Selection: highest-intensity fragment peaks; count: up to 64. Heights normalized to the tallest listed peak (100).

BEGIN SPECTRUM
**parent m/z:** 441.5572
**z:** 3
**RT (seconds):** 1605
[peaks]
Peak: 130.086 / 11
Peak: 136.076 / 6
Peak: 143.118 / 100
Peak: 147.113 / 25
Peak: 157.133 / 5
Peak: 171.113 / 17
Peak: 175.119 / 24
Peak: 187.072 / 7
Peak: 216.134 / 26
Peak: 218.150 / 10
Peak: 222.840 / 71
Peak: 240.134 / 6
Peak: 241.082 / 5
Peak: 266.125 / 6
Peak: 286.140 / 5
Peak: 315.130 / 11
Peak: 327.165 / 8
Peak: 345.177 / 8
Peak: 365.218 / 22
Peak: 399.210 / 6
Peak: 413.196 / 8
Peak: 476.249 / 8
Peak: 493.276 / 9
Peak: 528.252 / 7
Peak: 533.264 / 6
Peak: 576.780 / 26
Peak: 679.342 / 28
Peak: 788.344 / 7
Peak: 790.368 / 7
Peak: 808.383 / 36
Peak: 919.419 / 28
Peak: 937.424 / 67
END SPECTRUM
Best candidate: AVSKEEGEQFAK - 99%
Molecular formula: C57H91N15O21
Calculated mass: 1321.6514 Da
Error: -1.2 ppm
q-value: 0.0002
Measured neutral mass: 1321.650 Da
Stretches of unproven order: A1-V2, G7-E8
Annotated peaks:
130.086	y1-NH3
143.118	a2
147.113	y1
171.113	b2
187.072	int EG
216.134	int SK
218.150	y2
240.134	b3-H2O
315.130	int GEQ
327.165	int SKE-H2O
345.177	int SKE
365.218	y3
476.249	y4-NH3
493.276	y4
533.264	y9²⁺
576.780	y10²⁺
679.342	y6
790.368	y7-H2O
808.383	y7
919.419	y8-H2O
937.424	y8

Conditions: Origin (species): Cajanus cajan. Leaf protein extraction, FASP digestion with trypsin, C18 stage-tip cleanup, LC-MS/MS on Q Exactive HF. Experimental condition: material: leaf. The proteins were cleaved with trypsin. Data acquired on Q Exactive HF.